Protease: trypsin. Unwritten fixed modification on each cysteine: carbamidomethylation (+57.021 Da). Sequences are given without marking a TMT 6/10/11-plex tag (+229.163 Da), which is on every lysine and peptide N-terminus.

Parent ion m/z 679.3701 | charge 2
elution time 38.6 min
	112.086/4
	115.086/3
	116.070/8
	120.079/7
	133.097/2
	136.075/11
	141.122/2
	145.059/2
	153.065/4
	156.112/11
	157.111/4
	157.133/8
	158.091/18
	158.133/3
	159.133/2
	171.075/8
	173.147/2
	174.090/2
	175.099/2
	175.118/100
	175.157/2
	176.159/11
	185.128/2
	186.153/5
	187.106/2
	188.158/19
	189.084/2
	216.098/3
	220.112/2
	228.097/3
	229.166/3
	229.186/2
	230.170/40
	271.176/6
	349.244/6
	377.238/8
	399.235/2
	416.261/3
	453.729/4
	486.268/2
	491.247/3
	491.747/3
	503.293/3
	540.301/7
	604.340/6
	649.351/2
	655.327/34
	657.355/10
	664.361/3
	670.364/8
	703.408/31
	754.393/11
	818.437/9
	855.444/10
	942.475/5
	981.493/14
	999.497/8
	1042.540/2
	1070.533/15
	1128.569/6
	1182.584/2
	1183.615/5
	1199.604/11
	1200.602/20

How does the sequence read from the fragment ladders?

The precursor is at m/z 679.3701, its charge is 2+, and its neutral mass is 1356.726 Da.

y series (read from the C-terminus; start 19.018, water plus a proton):
y1 175.118: +156.100 = R
y? 416.261: +241.143 = tentatively L/I + Q, order unknown
y? 503.293: +87.032 = S
y? 604.340: +101.047 = T
y? 703.408: +99.068 = V
y? 818.437: +115.029 = D
y? 981.493: +163.056 = Y
Delta (MH+ - last y): 376.24 = F with the terminal +229.16

b ladder (N-terminus first), start = proton (1.007):
b1 377.238: +376.231 = F with the terminal +229.16
b2 540.301: +163.063 = Y
b3 655.327: +115.026 = D
b4 754.393: +99.066 = V
b5 855.444: +101.051 = T
b6 942.475: +87.031 = S
b7 999.497: +57.022 = G
b8 1070.533: +71.036 = A
b9 1183.615: +113.082 = L/I
From: last b ion; to: whole peptide (MH+ - H2O); difference: 156.11 = R

This spectrum was matched to FYDVTSGAIR, which has a computed mass of 1356.724 Da. These steps cannot tell L from I.

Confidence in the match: very high
Interpreted peaks: 175.118 (y1), 230.170 (tag ion), 655.327 (b3), 703.408 (y7), 158.091 (y1-NH3), 1070.533 (b8), 981.493 (y9), 754.393 (b4), 136.075 (immonium Y), 855.444 (b5), 818.437 (y8), 377.238 (b1), 157.133 (internal AI-CO), 999.497 (b7), 670.364 (prec-H2O²⁺), 120.079 (immonium F), 540.301 (b2), 271.176 (y2-NH3), 604.340 (y6), 349.244 (a1), 1183.615 (b9), 942.475 (b6), 112.086 (immonium R-NH3), 503.293 (y5), 216.098 (internal SGA), 416.261 (y4), 1042.540 (a8), 185.128 (internal AI), 145.059 (internal SG), 486.268 (y5-NH3), 399.235 (y4-NH3)